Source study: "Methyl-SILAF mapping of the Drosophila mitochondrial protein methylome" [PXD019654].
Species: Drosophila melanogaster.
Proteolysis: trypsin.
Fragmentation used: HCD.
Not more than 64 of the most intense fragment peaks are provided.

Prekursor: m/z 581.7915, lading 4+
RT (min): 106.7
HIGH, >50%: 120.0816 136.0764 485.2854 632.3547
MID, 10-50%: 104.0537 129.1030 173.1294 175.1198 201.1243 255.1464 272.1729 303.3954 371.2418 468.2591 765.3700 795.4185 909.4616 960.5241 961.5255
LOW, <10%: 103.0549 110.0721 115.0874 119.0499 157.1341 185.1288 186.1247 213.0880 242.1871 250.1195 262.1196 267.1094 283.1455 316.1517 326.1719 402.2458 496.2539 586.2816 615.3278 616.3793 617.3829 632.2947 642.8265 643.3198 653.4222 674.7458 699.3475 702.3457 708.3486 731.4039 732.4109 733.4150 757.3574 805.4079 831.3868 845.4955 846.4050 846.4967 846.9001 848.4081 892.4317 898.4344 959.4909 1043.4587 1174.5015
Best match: IKYC[Carbamidomethyl]HEKPDLMNYFNVPR
ID confidence: high
Molecular formula: C105H158N28O28S2
Error: +5.5 ppm
Backbone bonds with an ion: 13 of 17
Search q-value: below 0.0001
Source protein: NADH dehydrogenase [ubiquinone] 1 alpha subcomplex subunit 10, mitochondrial (ND-42, P91929)
Protein positions: 337-354
Organism: Drosophila melanogaster
Measured neutral mass: 2323.137 Da
Peak labels: 104.0537 is imm M, 110.0721 is imm H, 120.0816 is imm F, 136.0764 is imm Y, 175.1198 is y(1), 186.1247 is y(3)(2+), 213.0880 is int PD, 242.1871 is b(2), 255.1464 is y(2)-17, 262.1196 is int FN, 267.1094 is int HE, 272.1729 is y(2), 283.1455 is b(4)(2+), 326.1719 is int PDL, 371.2418 is y(3), 468.2591 is y(4)-17, 485.2854 is y(4), 586.2816 is b(9)(2+), 615.3278 is y(5)-17, 632.3547 is y(5), 642.8265 is b(10)(2+), 699.3475 is b(11)-18(2+), 702.3457 is b(5), 708.3486 is b(11)(2+), 765.3700 is b(12)(2+), 795.4185 is y(6), 831.3868 is b(6), 846.9001 is b(13)(2+), 892.4317 is y(7)-17, 909.4616 is y(7)